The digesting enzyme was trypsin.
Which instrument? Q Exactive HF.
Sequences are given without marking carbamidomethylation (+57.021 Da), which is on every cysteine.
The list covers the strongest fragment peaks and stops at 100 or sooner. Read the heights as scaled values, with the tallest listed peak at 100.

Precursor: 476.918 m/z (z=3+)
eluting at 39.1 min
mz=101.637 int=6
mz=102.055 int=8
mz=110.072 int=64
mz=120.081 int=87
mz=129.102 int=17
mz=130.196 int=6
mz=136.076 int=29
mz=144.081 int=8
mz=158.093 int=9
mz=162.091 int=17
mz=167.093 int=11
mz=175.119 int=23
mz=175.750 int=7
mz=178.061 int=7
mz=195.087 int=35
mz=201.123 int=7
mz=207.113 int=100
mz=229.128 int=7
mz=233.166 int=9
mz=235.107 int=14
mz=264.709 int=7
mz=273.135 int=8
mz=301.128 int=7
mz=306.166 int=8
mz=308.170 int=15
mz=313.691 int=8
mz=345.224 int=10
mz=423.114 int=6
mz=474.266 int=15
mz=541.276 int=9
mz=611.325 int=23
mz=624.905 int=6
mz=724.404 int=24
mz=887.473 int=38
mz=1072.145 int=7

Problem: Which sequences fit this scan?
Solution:
- SFLGHYLHEVAR (confidence 99%)

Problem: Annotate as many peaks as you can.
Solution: {"175.119": "y1", "345.224": "y3", "474.266": "y4", "611.325": "y5", "306.166": "y5++", "724.404": "y6", "887.473": "y7", "541.276": "y9++", "235.107": "b2", "158.093": "y1-NH3", "229.128": "y2-NH3", "207.113": "a2", "167.093": "int(GH-CO)", "195.087": "int(GH)", "273.135": "int(HY-CO)", "301.128": "int(HY)", "308.170": "int(LGH)", "102.055": "imm(E)", "110.072": "imm(H)", "120.081": "imm(F)", "136.076": "imm(Y)"}

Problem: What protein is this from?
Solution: Albumin (Alb, P02770, Rattus norvegicus), residues 157 to 168.